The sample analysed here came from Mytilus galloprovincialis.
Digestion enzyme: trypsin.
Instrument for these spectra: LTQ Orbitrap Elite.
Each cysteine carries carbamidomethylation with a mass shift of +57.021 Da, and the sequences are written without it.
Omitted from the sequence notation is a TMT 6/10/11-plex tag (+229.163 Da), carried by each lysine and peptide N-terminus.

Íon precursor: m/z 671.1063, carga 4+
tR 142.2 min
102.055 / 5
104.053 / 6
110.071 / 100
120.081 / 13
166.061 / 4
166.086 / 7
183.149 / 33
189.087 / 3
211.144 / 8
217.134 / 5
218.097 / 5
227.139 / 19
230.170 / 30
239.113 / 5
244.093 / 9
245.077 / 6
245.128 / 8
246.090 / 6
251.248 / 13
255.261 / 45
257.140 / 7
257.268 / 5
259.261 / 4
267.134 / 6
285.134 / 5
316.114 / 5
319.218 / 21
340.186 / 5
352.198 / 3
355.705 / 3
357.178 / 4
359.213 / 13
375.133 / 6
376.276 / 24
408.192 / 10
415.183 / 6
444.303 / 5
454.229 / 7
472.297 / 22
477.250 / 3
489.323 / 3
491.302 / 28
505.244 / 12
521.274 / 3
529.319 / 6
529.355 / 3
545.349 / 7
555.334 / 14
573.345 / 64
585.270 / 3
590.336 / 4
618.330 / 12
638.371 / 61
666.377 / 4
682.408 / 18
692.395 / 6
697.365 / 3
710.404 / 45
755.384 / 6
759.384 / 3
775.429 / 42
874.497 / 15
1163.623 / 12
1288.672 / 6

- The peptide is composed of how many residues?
  The peptide has 19 residues.

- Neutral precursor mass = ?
  Taking the proton mass 1.00728 off the m/z and then multiplying by 4 gives 2680.396 Da.

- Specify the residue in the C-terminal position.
  The residue is lysine (K).

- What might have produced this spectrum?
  {"ELTHPIENMVADEVVHFDK": "99%"}

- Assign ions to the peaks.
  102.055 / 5 Imm-E
104.053 / 6 Imm-M
110.071 / 100 Imm-H
120.081 / 13 Imm-F
166.061 / 4 ?
166.086 / 7 ?
183.149 / 33 internal PI-CO
189.087 / 3 ?
211.144 / 8 internal PI
217.134 / 5 ?
218.097 / 5 internal NM-CO
227.139 / 19 ?
230.170 / 30 tag ion
239.113 / 5 internal TH
244.093 / 9 internal EN
245.077 / 6 internal DE
245.128 / 8 ?
246.090 / 6 internal NM
251.248 / 13 ?
255.261 / 45 ?
257.140 / 7 internal HF-CO
257.268 / 5 ?
259.261 / 4 ?
267.134 / 6 ?
285.134 / 5 internal HF
316.114 / 5 internal ADE
319.218 / 21 ?
340.186 / 5 internal PIE
352.198 / 3 internal LTH
355.705 / 3 b4++
357.178 / 4 internal IEN
359.213 / 13 b1+
375.133 / 6 internal ENM
376.276 / 24 y1+
408.192 / 10 ?
415.183 / 6 internal VADE
444.303 / 5 a2+
454.229 / 7 internal PIEN
472.297 / 22 b2+
477.250 / 3 ?
489.323 / 3 ?
491.302 / 28 y2+
505.244 / 12 ?
521.274 / 3 ?
529.319 / 6 ?
529.355 / 3 ?
545.349 / 7 a3+
555.334 / 14 b3-H2O+
573.345 / 64 b3+
585.270 / 3 internal PIENM
590.336 / 4 ?
618.330 / 12 ?
638.371 / 61 y3+
666.377 / 4 ?
682.408 / 18 a4+
692.395 / 6 b4-H2O+
697.365 / 3 b10++
710.404 / 45 b4+
755.384 / 6 ?
759.384 / 3 ?
775.429 / 42 y4+
874.497 / 15 y5+
1163.623 / 12 b8+
1288.672 / 6 y9+

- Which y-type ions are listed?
  y1, y2, y3, y4, y5 and y9.

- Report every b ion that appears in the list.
  b1, b2, b3, b4, b8 and b10.

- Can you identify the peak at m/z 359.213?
  m/z 359.213, ion b1+, the first residue (E), charge 1+.